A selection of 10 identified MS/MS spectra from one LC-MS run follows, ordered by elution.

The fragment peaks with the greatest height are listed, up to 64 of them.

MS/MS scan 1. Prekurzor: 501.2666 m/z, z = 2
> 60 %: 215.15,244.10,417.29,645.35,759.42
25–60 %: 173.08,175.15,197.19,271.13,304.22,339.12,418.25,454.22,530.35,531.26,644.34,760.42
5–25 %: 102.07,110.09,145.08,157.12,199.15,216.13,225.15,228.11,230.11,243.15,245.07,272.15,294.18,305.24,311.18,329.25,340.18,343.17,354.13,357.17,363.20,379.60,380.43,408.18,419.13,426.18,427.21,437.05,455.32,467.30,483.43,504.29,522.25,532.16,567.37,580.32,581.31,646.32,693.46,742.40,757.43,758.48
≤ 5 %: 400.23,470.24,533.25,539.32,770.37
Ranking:
1. ELNDIIER, probability 99%
Protein: Uncharacterized protein (Ccel_1342, B8I198)
Protein's organism: Ruminiclostridium cellulolyticum
Matched peaks: 175.15 [y1+]; 304.22 [y2+]; 417.29 [y3+]; 530.35 [y4+]; 645.35 [y5+]; 759.42 [y6+]; 437.05 [y7++]; 243.15 [b2+]; 357.17 [b3+]; 157.12 [y1-H2O+]; 400.23 [y3-NH3+]; 742.40 [y6-NH3+]; 225.15 [b2-H2O+]; 339.12 [b3-H2O+]; 454.22 [b4-H2O+]; 567.37 [b5-H2O+]; 102.07 [a1+]; 215.15 [a2+]; 329.25 [a3+]; 418.25 [y3+ 13C]; 455.32 [b4-H2O+ 13C]; 646.32 [y5+ 13C]; 760.42 [y6+ 13C]

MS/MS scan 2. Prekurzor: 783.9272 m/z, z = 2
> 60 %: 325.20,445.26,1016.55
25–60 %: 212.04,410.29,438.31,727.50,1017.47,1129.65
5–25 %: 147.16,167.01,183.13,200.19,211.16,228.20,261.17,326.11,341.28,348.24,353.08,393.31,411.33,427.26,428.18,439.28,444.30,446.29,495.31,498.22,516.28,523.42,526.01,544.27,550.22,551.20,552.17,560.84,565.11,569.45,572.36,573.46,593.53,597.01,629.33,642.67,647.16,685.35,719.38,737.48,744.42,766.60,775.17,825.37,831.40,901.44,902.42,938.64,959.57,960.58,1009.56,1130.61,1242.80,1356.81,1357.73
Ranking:
1. IPNLIGGSADLAPSNK, probability 99%
Protein: Transketolase (Ccel_3415, B8I1R8)
Protein's organism: Ruminiclostridium cellulolyticum
Matched peaks: 147.16 [y1+]; 261.17 [y2+]; 348.24 [y3+]; 445.26 [y4+]; 516.28 [y5+]; 629.33 [y6+]; 744.42 [y7+]; 902.42 [y9+]; 959.57 [y10+]; 1016.55 [y11+]; 1129.65 [y12+]; 1242.80 [y13+]; 1356.81 [y14+]; 727.50 [y15++]; 211.16 [b2+]; 325.20 [b3+]; 438.31 [b4+]; 938.64 [b10+]; 427.26 [y4-H2O+]; 428.18 [y4-NH3+]; 498.22 [y5-H2O+]; 183.13 [a2+]; 410.29 [a4+]; 523.42 [a5+]; 775.17 [p-H2O++]; 439.28 [b4+ 13C]; 446.29 [y4+ 13C]; 960.58 [y10+ 13C]; 1017.47 [y11+ 13C]; 1130.61 [y12+ 13C]; 1357.73 [y14+ 13C]

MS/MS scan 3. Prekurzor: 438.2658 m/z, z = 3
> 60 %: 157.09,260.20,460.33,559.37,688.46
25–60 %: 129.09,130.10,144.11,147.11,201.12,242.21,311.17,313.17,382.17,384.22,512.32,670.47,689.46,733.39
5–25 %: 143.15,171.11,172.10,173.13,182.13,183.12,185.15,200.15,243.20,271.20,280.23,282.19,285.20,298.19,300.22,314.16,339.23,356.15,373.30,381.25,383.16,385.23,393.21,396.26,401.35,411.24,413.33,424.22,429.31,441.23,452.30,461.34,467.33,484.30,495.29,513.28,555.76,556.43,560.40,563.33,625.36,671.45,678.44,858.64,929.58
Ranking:
1. ALQAAGLEVSLIK, probability 99%
Protein: Small ribosomal subunit protein uS11 (rpsK, B8I806)
Protein's organism: Ruminiclostridium cellulolyticum
Matched peaks: 147.11 [y1+]; 260.20 [y2+]; 373.30 [y3+]; 460.33 [y4+]; 559.37 [y5+]; 280.23 [y5++]; 688.46 [y6+]; 401.35 [y7++]; 858.64 [y8+]; 929.58 [y9+]; 185.15 [b2+]; 384.22 [b4+]; 512.32 [b6+]; 625.36 [b7+]; 129.09 [y1-H2O+]; 242.21 [y2-H2O+]; 157.09 [a2+]; 285.20 [a3+]; 313.17 [b3+ or b7++]; 461.34 [y4+ 13C]; 513.28 [b6+ 13C]; 560.40 [y5+ 13C]; 689.46 [y6+ 13C]

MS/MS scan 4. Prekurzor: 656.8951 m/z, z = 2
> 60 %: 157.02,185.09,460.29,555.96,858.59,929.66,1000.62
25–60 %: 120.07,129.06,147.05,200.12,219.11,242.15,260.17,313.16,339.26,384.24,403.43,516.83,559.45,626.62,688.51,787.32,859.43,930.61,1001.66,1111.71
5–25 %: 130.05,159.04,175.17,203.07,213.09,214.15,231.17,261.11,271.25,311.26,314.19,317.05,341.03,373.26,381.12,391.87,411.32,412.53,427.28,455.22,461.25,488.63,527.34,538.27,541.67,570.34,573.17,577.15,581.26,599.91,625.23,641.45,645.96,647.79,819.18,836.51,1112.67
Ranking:
1. ALQAAGLEVSLIK, probability 99%
Protein: Small ribosomal subunit protein uS11 (rpsK, B8I806)
Protein's organism: Ruminiclostridium cellulolyticum
Matched peaks: 147.05 [y1+]; 260.17 [y2+]; 373.26 [y3+]; 460.29 [y4+]; 559.45 [y5+]; 688.51 [y6+]; 858.59 [y8+]; 929.66 [y9+]; 1000.62 [y10+]; 185.09 [b2+]; 313.16 [b3+]; 384.24 [b4+]; 455.22 [b5+]; 625.23 [b7+]; 129.06 [y1-H2O+]; 242.15 [y2-H2O+]; 836.51 [b9-NH3+]; 157.02 [a2+]; 427.28 [a5+]; 647.79 [p-H2O++]; 461.25 [y4+ 13C]; 859.43 [y8+ 13C]; 930.61 [y9+ 13C]; 1001.66 [y10+ 13C]

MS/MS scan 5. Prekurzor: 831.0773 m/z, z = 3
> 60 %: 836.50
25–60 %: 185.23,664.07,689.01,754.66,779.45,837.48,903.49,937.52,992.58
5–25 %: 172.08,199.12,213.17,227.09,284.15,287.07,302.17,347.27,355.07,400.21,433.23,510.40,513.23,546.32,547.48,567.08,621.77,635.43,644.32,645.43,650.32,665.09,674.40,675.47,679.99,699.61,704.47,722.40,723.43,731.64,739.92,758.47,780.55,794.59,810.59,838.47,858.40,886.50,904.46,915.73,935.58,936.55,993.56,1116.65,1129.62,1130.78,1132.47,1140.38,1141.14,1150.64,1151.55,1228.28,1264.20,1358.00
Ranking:
1. VIPGFMIQGGDPEGTGVGGPDYSIK, probability 99%
Protein: Peptidyl-prolyl cis-trans isomerase (Ccel_1402, B8I1F8)
Protein's organism: Ruminiclostridium cellulolyticum
Matched peaks: 347.27 [y3+]; 510.40 [y4+]; 722.40 [y6+]; 779.45 [y7+]; 836.50 [y8+]; 935.58 [y9+]; 992.58 [y10+]; 1150.64 [y12+]; 689.01 [y14++]; 1140.38 [y23++]; 213.17 [b2+]; 645.43 [b6+]; 758.47 [b7+]; 886.50 [b8+]; 1116.65 [b23++]; 794.59 [y17-H2O++]; 185.23 [a2+]; 723.43 [y6+ 13C]; 780.55 [y7+ 13C]; 837.48 [y8+ 13C]; 936.55 [y9+ 13C]; 993.56 [y10+ 13C]; 1151.55 [y12+ 13C]

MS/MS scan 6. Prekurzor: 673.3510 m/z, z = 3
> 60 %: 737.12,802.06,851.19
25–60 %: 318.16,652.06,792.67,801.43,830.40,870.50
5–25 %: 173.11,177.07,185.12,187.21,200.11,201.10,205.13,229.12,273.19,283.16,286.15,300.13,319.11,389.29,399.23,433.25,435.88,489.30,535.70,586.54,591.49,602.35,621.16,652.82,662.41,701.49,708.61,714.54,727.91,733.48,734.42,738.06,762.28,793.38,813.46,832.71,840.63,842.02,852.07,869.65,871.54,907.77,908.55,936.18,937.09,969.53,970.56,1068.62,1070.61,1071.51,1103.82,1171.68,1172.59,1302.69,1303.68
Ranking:
1. FGIVEGLMTTVHAATNTQK, probability 99%
Protein: Glyceraldehyde-3-phosphate dehydrogenase (Ccel_2275, B8I4V8)
Protein's organism: Ruminiclostridium cellulolyticum
Matched peaks: 591.49 [y5+]; 662.41 [y6+]; 733.48 [y7+]; 870.50 [y8+]; 435.88 [y8++]; 969.53 [y9+]; 1070.61 [y10+]; 535.70 [y10++]; 1171.68 [y11+]; 586.54 [y11++]; 1302.69 [y12+]; 652.06 [y12++]; 708.61 [y13++]; 737.12 [y14++]; 801.43 [y15++]; 851.19 [y16++]; 907.77 [y17++]; 936.18 [y18++]; 205.13 [b2+]; 318.16 [b3+]; 714.54 [b14++]; 727.91 [y14-H2O++]; 792.67 [y15-H2O++]; 842.02 [y16-H2O++]; 187.21 [b2-H2O+]; 300.13 [b3-H2O+]; 399.23 [b4-H2O+]; 177.07 [a2+]; 389.29 [a4+]; 734.42 [y7+ 13C]; 871.54 [y8+ 13C]; 970.56 [y9+ 13C]; 1071.51 [y10+ 13C]; 1172.59 [y11+ 13C]

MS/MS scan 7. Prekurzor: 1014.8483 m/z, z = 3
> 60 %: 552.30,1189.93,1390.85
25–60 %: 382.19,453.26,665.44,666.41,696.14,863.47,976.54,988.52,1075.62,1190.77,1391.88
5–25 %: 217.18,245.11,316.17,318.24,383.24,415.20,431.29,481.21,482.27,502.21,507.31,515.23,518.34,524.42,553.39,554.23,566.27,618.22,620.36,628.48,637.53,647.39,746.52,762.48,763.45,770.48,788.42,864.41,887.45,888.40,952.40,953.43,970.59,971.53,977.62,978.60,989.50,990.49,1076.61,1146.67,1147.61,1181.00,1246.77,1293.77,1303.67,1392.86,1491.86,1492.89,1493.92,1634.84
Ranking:
1. AYFVAIPTSAGTGSEVTPFAVITDEQSGVK, probability 90%
Protein: Aldehyde-alcohol dehydrogenase (Ccel_3198, B8I0G2)
Protein's organism: Ruminiclostridium cellulolyticum
Matched peaks: 518.34 [y5+]; 647.39 [y6+]; 863.47 [y8+]; 976.54 [y9+]; 1075.62 [y10+]; 1146.67 [y11+]; 1293.77 [y12+]; 1390.85 [y13+]; 696.14 [y13++]; 1491.86 [y14+]; 746.52 [y14++]; 1189.93 [y24++]; 382.19 [b3+]; 481.21 [b4+]; 552.30 [b5+]; 665.44 [b6+]; 217.18 [b2-H2O+]; 1634.84 [b17-H2O+]; 453.26 [a4+]; 762.48 [b7+ or y7+]; 383.24 [b3+ 13C]; 553.39 [b5+ 13C]; 666.41 [b6+ 13C]; 864.41 [y8+ 13C]; 977.62 [y9+ 13C]; 1076.61 [y10+ 13C]; 1147.61 [y11+ 13C]; 1391.88 [y13+ 13C]; 1492.89 [y14+ 13C]

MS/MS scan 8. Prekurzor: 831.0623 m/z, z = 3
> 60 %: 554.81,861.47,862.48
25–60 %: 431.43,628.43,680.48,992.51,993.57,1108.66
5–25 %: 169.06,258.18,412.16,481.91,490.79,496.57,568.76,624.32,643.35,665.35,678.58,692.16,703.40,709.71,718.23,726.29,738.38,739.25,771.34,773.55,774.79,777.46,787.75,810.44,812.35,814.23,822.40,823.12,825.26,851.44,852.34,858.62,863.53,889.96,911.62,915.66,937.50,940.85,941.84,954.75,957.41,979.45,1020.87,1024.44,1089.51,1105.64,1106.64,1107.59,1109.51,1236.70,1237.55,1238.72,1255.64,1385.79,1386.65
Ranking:
1. HADNSVNIQEFMIMPVGAENFK, probability 90%
Protein: Enolase (eno, B8I4U1)
Protein's organism: Ruminiclostridium cellulolyticum
Matched peaks: 665.35 [y6+]; 861.47 [y8+]; 431.43 [y8++]; 992.51 [y9+]; 1105.64 [y10+]; 1236.70 [y11+]; 624.32 [b6+]; 738.38 [b7+]; 851.44 [b8+]; 979.45 [b9+]; 1108.66 [b10+]; 554.81 [b10++]; 1255.64 [b11+]; 628.43 [b11++]; 1386.65 [b12+]; 1237.55 [b11-H2O+]; 825.26 [p-H2O+++]; 862.48 [y8+ 13C]; 993.57 [y9+ 13C]; 1109.51 [b10+ 13C]; 1238.72 [b11-H2O+ 13C]

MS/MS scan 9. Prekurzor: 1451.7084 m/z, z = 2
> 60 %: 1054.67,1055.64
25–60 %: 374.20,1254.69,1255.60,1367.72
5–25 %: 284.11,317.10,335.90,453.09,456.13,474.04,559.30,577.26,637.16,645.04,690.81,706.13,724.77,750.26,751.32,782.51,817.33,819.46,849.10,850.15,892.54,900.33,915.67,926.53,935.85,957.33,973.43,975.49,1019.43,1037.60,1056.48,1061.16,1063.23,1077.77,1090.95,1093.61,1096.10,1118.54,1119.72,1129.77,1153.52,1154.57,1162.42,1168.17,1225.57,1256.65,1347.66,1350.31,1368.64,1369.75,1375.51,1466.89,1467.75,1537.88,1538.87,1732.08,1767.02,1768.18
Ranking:
1. SDAEAYLGETVTQAVITVPAYFSDAQR, probability 99%
Protein: Chaperone protein DnaK (dnaK, B8I305)
Protein's organism: Ruminiclostridium cellulolyticum
Matched peaks: 374.20 [y3+]; 957.33 [y8+]; 1054.67 [y9+]; 1153.52 [y10+]; 1254.69 [y11+]; 1367.72 [y12+]; 1466.89 [y13+]; 1537.88 [y14+]; 1767.02 [y16+]; 474.04 [b5+]; 637.16 [b6+]; 750.26 [b7+]; 559.30 [y5-NH3+]; 456.13 [b5-H2O+]; 1019.43 [b10-H2O+]; 1118.54 [b11-H2O+]; 1347.66 [b13-H2O+]; 1732.08 [b17-H2O+]; 1055.64 [y9+ 13C]; 1119.72 [b11-H2O+ 13C]; 1154.57 [y10+ 13C]; 1368.64 [y12+ 13C]; 1538.87 [y14+ 13C]

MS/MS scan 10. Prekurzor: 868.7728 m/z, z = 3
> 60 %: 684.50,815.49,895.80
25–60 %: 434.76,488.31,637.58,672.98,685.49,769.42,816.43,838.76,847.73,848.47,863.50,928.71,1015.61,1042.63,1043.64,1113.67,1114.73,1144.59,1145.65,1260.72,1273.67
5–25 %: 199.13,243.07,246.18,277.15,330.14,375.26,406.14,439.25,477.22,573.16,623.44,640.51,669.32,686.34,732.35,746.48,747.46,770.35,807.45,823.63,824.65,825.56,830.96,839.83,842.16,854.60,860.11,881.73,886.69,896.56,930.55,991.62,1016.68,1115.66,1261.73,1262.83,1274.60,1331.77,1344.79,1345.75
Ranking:
1. TGRDPLEVFEEAM[Oxidation]ANIMPVLEVK, probability 99%
Protein: Small ribosomal subunit protein uS7 (rpsG, B8I5N6)
Protein's organism: Ruminiclostridium cellulolyticum
Matched peaks: 246.18 [y2+]; 375.26 [y3+]; 488.31 [y4+]; 684.50 [y6+]; 815.49 [y7+]; 928.71 [y8+]; 1042.63 [y9+]; 1113.67 [y10+]; 1260.72 [y11+]; 1331.77 [y12+]; 640.51 [b6+]; 769.42 [b7+]; 434.76 [b8++]; 1015.61 [b9+]; 1144.59 [b10+]; 573.16 [b10++]; 1273.67 [b11+]; 637.58 [b11++]; 1344.79 [b12+]; 672.98 [b12++]; 746.48 [b13++]; 838.76 [b15++]; 895.80 [b16++]; 860.11 [y15-H2O++]; 623.44 [b6-NH3+]; 886.69 [b16-H2O++]; 685.49 [y6+ 13C]; 770.35 [b7+ 13C]; 816.43 [y7+ 13C]; 1016.68 [b9+ 13C]; 1043.64 [y9+ 13C]; 1114.73 [y10+ 13C]; 1261.73 [y11+ 13C]; 1274.60 [b11+ 13C]; 1345.75 [b12+ 13C]

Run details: The sample: organism: Ruminiclostridium cellulolyticum + Desulfovibrio vulgaris + Methanospirillum hungatei + Methanosaeta concilii; strain: H10 + Hildenborough + JF-1 + GP6; material: cells (quad-culture cell pellet); medium: modified VM medium with 10 g/L cellulose. The peptides come from proteins digested with trypsin. For these measurements the instrument was LTQ Orbitrap Elite and fragmentation was done by HCD. Low-resolution MS/MS; allow 0.5 m/z on fragment masses.